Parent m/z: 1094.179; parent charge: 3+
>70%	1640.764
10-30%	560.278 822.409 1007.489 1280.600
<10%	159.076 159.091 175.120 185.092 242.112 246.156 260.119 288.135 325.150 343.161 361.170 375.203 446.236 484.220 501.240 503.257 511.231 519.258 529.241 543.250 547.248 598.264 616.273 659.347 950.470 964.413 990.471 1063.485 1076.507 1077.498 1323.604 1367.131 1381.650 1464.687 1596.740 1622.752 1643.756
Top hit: YKIQAIDATDSCIMSIGFDHMEGLEHVEK
Estimated probability: 60%
Runners-up: other (prob. 40%)
Ions assigned:
1323.604: y11
560.278: b10^2+
1640.764: b15
1622.752: b15-H2O

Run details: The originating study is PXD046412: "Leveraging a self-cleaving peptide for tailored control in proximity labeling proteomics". The sample originates from Homo sapiens. The digestion used trypsin. The peptides were measured on Q Exactive HF. The software merged each recognised isotope cluster into one peak at charge 1.